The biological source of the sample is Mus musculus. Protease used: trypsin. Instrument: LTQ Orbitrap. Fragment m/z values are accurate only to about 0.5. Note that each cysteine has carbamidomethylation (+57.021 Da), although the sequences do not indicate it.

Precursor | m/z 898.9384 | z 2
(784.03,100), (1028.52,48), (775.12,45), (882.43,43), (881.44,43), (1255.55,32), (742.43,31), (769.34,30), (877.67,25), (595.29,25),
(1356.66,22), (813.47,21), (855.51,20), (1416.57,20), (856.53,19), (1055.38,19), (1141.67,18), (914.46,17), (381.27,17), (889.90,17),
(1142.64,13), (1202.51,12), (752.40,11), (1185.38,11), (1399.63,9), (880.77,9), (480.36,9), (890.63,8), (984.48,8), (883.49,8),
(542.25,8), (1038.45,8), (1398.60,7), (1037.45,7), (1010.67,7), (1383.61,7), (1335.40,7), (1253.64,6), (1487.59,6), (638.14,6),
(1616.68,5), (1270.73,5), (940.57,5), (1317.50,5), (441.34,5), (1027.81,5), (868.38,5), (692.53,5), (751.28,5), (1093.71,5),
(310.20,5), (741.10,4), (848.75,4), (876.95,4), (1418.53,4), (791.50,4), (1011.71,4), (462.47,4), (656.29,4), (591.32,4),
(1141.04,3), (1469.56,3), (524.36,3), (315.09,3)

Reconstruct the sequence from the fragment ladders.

With m/z 898.9384 and charge 2+, the precursor has a neutral mass of 1795.862 Da.

y fragments, read from the C-terminus, starting with one water and one proton (19.018):
y? 381.27: +362.25 = an unassigned stretch
y? 480.36: +99.09 = V
y? 595.29: +114.93 = D
y? 742.43: +147.14 = F
y? 813.47: +71.04 = A
y? 914.46: +100.99 = T
y? 1028.52: +114.06 = N
y? 1141.67: +113.15 = L/I
y? 1255.55: +113.88 = N
y? 1356.66: +101.11 = T
Gap from the last y ion to MH+: 440.21 = an unassigned stretch

b ladder, read from the N-terminal end, beginning with a proton (1.007):
b? 441.34: +440.33 = an unassigned stretch
b? 542.25: +100.91 = T
b? 656.29: +114.04 = N
b? 769.34: +113.05 = L/I
b? 984.48: +215.14 = a mass that would fit K/Q + S, or N + T
b? 1055.38: +70.90 = A
b? 1202.51: +147.13 = F
b? 1317.50: +114.99 = D
b? 1416.57: +99.07 = V
b? 1487.59: +71.02 = A
b? 1616.68: +129.09 = E
From the final b ion to the whole peptide (MH+ minus water): 162.18 = an unassigned stretch

Combined: <440.33>TNLNTAFDVAE<162.18>. These steps give only the mass of each gap. Each L may be isoleucine.

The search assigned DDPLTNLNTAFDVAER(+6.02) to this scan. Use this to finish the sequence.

DDPL accounts for the 440.33 gap (calc. 440.191).
R(+6.02) accounts for the 162.18 gap (calc. 162.121).
The whole peptide comes to 1795.868 Da, against 1795.862 measured.

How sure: 99%
Assignments: 381.27 (y(3)) | 441.34 (b(4)) | 480.36 (y(4)) | 524.36 (b(5)-18) | 542.25 (b(5)) | 595.29 (y(5)) | 638.14 (b(6)-18) | 656.29 (b(6)) | 742.43 (y(6)) | 751.28 (b(7)-18) | 752.40 (b(7)-17) | 769.34 (b(7)) | 775.12 (y(14)-18^2) | 784.03 (y(14)^2) | 813.47 (y(7)) | 889.90 (p-18^2) | 914.46 (y(8)) | 984.48 (b(9)) | 1010.67 (y(9)-18) | 1011.71 (y(9)-18 M+1) | 1028.52 (y(9)) | 1037.45 (b(10)-18) | 1038.45 (b(10)-17) | 1055.38 (b(10)) | 1141.67 (y(10)) | 1142.64 (y(10) M+1) | 1185.38 (b(11)-17) | 1202.51 (b(11)) | 1255.55 (y(11)) | 1317.50 (b(12)) | 1356.66 (y(12)) | 1398.60 (b(13)-18) | 1399.63 (b(13)-17) | 1416.57 (b(13)) | 1487.59 (b(14)) | 1616.68 (b(15))